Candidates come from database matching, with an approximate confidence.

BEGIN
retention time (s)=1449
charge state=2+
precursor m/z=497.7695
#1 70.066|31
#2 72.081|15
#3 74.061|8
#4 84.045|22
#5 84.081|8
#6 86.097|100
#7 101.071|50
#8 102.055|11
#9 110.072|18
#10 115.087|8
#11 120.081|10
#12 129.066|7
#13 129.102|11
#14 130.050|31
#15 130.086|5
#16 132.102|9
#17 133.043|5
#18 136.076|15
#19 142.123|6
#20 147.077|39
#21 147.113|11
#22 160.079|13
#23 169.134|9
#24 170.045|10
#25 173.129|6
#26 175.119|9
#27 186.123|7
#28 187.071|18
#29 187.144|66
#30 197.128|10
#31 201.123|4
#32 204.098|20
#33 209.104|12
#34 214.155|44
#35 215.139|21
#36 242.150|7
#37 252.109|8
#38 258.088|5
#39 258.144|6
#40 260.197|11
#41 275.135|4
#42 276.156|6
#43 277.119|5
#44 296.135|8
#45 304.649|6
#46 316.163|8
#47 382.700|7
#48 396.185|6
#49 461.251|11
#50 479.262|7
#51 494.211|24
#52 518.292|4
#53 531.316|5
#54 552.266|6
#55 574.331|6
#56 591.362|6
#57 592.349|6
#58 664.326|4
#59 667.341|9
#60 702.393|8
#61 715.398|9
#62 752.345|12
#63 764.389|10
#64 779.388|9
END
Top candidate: EIVHIQAGQ - toss-up, 50%; EIVHLQAGQ - toss-up, 50%
Fragment ions (best match):
- immonium L/I, 86.10
- immonium Q, 101.07
- y1, 147.08
- y1-NH3, 130.05
- immonium E-H2O, 84.05
- a2, 215.14
- y2, 204.10
- y2-NH3, 187.07
- immonium H, 110.07
- immonium V, 72.08
- b4-H2O, 461.25
- a1, 102.06
- b6-H2O, 702.39
- b4, 479.26
- y1-H2O, 129.07
- b5-H2O, 574.33
- b5, 592.35
- y3, 275.14

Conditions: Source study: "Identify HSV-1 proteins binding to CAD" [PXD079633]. Sample origin: Homo sapiens. Experimental condition: strain: HEK293T; material: cell lysate; genotype: overexpression of Flag-tagged CAD; treatment: HSV-1 infection. Enzymatic digestion was performed using trypsin. Setup: Q Exactive, HCD.